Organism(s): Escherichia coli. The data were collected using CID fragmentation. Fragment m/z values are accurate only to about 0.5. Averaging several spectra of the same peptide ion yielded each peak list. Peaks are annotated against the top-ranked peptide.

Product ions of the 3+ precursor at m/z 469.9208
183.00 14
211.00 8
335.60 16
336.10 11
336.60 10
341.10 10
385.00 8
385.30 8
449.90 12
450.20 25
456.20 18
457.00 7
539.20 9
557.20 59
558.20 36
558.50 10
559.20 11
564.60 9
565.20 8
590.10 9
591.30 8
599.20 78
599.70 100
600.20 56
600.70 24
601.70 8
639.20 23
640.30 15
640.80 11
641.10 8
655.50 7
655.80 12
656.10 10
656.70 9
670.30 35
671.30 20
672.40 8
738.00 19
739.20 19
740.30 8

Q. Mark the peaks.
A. {"y3 +GHK": 341.10, "y4 +D": 456.20, "y5 +T": 557.20, "y6 +I": 670.30, "y6++": 335.60, "y7++ +V": 385.30, "y8++ +E": 450.20, "y11++ +ALD": 599.70, "y12++ +I": 655.80, "b2 +PI": 211.00, "b6": 639.20, "y5-H2O": 539.20, "a2": 183.00}

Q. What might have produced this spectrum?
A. PIALDEVITDGHK
Conf.: 99%
Competing matches: nothing close